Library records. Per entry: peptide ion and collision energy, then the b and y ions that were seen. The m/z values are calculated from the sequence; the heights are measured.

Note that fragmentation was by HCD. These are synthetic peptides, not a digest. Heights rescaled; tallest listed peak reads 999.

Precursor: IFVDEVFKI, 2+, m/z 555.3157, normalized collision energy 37
(132.102;60) [y1]
(260.197;999) [y2]
(261.160;859) [b2]
(360.228;40) [b3]
(407.265;659) [y3]
(475.255;30) [b4]
(506.334;180) [y4]
(604.298;40) [b5]
(635.376;220) [y5]
(750.403;360) [y6]
(849.472;529) [y7]
(978.529;30) [b8]
(996.540;270) [y8]

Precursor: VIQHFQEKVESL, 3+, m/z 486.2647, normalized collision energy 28
(110.071;33) [immonium H]
(132.102;155) [y1]
(213.160;244) [b2]
(219.134;189) [y2]
(341.218;22) [b3]
(348.177;44) [y3]
(447.245;22) [y4]
(478.277;44) [b4]
(490.258;22) [y8^2]
(505.775;33) [b8^2]
(555.309;78) [b9^2]
(558.788;289) [y9^2]
(575.340;67) [y5]
(619.830;78) [b10^2]
(622.817;766) [y10^2]
(625.346;22) [b5]
(663.346;189) [b11^2]
(679.359;999) [y11^2]
(704.383;111) [y6]
(832.441;55) [y7]
(882.447;33) [b7]
(979.509;100) [y8]
(1010.542;33) [b8]
(1116.568;44) [y9]

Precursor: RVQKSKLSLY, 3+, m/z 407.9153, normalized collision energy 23
(182.081;350) [y1]
(256.177;20) [b2]
(295.165;20) [y2]
(364.232;10) [b6^2]
(384.235;40) [b3]
(420.774;40) [b7^2]
(464.290;80) [b8^2]
(512.330;110) [b4]
(520.832;999) [b9^2]
(623.376;10) [y5]
(710.408;50) [y6]

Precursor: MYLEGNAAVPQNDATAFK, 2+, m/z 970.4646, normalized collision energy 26
(147.113;30) [y1]
(294.181;70) [y2]
(295.111;120) [b2]
(365.218;40) [y3]
(408.195;60) [b3]
(466.266;60) [y4]
(652.330;40) [y6]
(779.339;70) [b7]
(850.376;70) [b8]
(949.445;130) [b9]
(991.484;999) [y9]
(1090.553;170) [y10]
(1161.590;140) [y11]
(1232.627;70) [y12]
(1403.691;60) [y14]

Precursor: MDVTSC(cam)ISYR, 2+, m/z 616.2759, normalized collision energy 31
(175.119;80) [y1]
(247.075;709) [b2]
(338.182;50) [y2]
(346.143;150) [b3]
(425.214;180) [y3]
(447.191;50) [b4]
(538.298;130) [y4]
(698.329;220) [y5]
(785.361;669) [y6]
(886.409;999) [y7]
(985.477;350) [y8]
(1100.504;320) [y9]

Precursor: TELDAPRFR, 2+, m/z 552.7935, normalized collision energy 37
(175.119;290) [y1]
(231.098;340) [b2]
(288.174;70) [y4^2]
(322.187;40) [y2]
(323.693;999) [y5^2]
(344.182;10) [b3]
(381.206;30) [y6^2]
(437.748;260) [y7^2]
(459.209;40) [b4]
(502.270;60) [y8^2]
(575.341;80) [y4]
(646.378;100) [y5]
(761.405;70) [y6]
(783.400;30) [b7]
(874.489;40) [y7]

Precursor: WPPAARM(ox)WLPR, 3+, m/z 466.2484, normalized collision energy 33
(175.119;63) [y1]
(272.172;63) [y2]
(284.139;48) [b2]
(385.256;16) [y3]
(473.258;32) [y7^2]
(508.777;95) [y8^2]
(557.303;999) [y9^2]
(571.335;32) [y4]
(605.829;523) [y10^2]

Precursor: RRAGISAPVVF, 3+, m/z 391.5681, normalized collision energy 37
(157.108;10) [b2^2]
(166.086;539) [y1]
(221.138;30) [b4^2]
(265.155;50) [y2]
(277.680;20) [b5^2]
(321.196;230) [b6^2]
(356.714;599) [b7^2]
(384.247;10) [b3]
(405.241;999) [b8^2]
(454.775;180) [b9^2]
(554.352;30) [b5]
(641.384;40) [b6]
(712.421;210) [b7]
(809.474;30) [b8]
(908.542;30) [b9]

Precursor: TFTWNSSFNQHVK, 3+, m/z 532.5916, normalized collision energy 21
(147.113;30) [y1]
(249.123;200) [b2]
(350.171;30) [b3]
(530.762;70) [y9^2]
(623.802;140) [y10^2]
(625.342;20) [y5]
(674.326;999) [y11^2]
(747.860;50) [y12^2]
(772.410;20) [y6]
(859.442;20) [y7]
(946.474;20) [y8]
(1060.517;40) [y9]

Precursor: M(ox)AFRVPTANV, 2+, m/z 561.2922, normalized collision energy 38
(118.086;390) [y1]
(219.080;350) [b2]
(232.129;669) [y2]
(303.166;60) [y3]
(311.163;200) [b5^2]
(359.689;130) [b6^2]
(366.148;100) [b3]
(378.722;70) [y7^2]
(410.213;100) [b7^2]
(445.731;80) [b8^2]
(501.267;160) [y5]
(522.249;999) [b4]
(621.318;909) [b5]
(756.436;240) [y7]
(819.418;519) [b7]
(890.455;619) [b8]
(903.505;450) [y8]
(974.542;120) [y9]
(1004.498;230) [b9]

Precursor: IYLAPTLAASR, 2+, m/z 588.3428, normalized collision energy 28
(175.119;10) [y1]
(262.151;20) [y2]
(277.155;999) [b2]
(333.188;20) [y3]
(358.208;320) [y7^2]
(390.239;519) [b3]
(393.727;60) [y8^2]
(404.225;40) [y4]
(461.276;100) [b4]
(517.309;20) [y5]
(531.801;10) [y10^2]
(618.357;20) [y6]
(715.410;799) [y7]
(786.447;300) [y8]
(899.531;370) [y9]
(1062.594;50) [y10]

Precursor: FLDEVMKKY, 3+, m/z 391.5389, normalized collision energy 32
(182.081;370) [y1]
(261.160;120) [b2]
(285.159;60) [y4^2]
(310.176;999) [y2]
(334.694;170) [y5^2]
(376.187;150) [b3]
(399.215;180) [y6^2]
(438.271;589) [y3]
(456.728;619) [y7^2]
(505.229;40) [b4]
(513.270;320) [y8^2]
(569.312;619) [y4]
(668.380;390) [y5]
(797.423;220) [y6]
(912.450;340) [y7]

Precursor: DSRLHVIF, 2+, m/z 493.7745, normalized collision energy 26
(166.086;80) [y1]
(279.170;290) [y2]
(305.159;210) [b5^2]
(354.693;999) [b6^2]
(378.239;10) [y3]
(411.235;859) [b7^2]
(436.261;90) [y7^2]
(472.251;20) [b4]
(515.298;10) [y4]
(609.310;330) [b5]
(708.379;669) [b6]
(821.463;60) [b7]

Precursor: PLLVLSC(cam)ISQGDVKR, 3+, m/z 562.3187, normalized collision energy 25
(175.119;27) [y1]
(211.144;324) [b2]
(324.228;135) [b3]
(395.214;54) [y7^2]
(423.297;81) [b4]
(531.772;54) [y9^2]
(536.381;54) [b5]
(574.331;108) [y5]
(575.288;216) [y10^2]
(631.830;351) [y11^2]
(681.364;459) [y12^2]
(702.389;54) [y6]
(737.906;999) [y13^2]
(783.443;54) [b7]
(789.421;162) [y7]
(794.448;216) [y14^2]
(902.505;27) [y8]